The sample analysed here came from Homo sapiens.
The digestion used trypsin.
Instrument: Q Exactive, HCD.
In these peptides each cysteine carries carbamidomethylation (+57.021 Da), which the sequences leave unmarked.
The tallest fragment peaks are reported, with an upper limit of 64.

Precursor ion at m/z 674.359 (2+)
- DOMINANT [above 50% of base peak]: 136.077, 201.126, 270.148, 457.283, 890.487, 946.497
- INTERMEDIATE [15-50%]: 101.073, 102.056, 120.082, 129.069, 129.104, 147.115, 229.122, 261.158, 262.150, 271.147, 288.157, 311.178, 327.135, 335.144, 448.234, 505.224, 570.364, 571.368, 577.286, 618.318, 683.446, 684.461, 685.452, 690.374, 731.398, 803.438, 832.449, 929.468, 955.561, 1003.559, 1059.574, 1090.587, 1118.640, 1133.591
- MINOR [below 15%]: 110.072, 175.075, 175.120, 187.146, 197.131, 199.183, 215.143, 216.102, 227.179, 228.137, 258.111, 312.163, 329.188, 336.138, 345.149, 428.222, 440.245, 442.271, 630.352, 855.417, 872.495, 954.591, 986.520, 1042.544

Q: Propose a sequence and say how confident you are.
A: GAESISLLELCR
Certainty: confident

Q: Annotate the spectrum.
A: a2 at 101.073, Imm-E at 102.056, y1 at 175.120, b3 at 258.111, internal SIS at 288.157, b4-H2O at 327.135, y2 at 335.144, y3 at 448.234, y4 at 577.286, y5 at 690.374, y6 at 803.438, y7 at 890.487, y8-NH3 at 986.520, y8 at 1003.559, y9 at 1090.587